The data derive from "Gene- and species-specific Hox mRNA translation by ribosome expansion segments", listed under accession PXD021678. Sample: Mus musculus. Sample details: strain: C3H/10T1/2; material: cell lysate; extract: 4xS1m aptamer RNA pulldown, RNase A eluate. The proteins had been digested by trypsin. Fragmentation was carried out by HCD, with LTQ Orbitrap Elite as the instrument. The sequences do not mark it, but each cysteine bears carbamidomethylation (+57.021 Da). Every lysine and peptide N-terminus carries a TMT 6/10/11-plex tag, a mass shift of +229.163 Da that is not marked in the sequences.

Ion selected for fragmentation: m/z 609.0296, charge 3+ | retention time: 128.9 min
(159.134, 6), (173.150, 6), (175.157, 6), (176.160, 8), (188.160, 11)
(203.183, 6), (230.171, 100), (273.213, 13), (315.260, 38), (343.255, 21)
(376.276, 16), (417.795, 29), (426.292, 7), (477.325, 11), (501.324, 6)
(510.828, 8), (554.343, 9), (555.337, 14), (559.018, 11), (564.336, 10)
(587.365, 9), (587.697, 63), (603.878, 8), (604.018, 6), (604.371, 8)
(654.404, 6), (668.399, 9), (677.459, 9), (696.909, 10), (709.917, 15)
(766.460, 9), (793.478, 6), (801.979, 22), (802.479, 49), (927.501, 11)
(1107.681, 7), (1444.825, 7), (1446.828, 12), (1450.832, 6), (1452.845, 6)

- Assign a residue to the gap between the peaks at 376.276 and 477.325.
  The peaks are 101.049 apart, matching threonine (T) with residue mass 101.048.

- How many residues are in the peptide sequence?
  Residue count: 10.

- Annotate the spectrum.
  230.171 tag ion | 587.697 precursor-CH4SO 3+ | 315.260 a(1) | 417.795 y(3) 2+ | 343.255 b(1) | 376.276 y(1) | 555.337 b(3)-CH4SO | 927.501 b(7)-CH4SO | 477.325 y(2) | 554.343 y(6) 2+ | 668.399 y(8) 2+ | 603.878 y(7) 2+ | 510.828 y(5) 2+ | 1107.681 y(6) | 426.292 b(2)-CH4SO | 654.404 b(4)-CH4SO

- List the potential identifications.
  LM(+15.99)EVSADKTK (0.99)

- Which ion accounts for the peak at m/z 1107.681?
  m/z 1107.681 = y(6); the last 6 residues (SADKTK), charge 1+.

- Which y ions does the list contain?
  y1, y2, y3, y5, y6, y7 and y8.

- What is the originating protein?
  Lupus La protein homolog (Ssb, P32067), residues 79 to 88.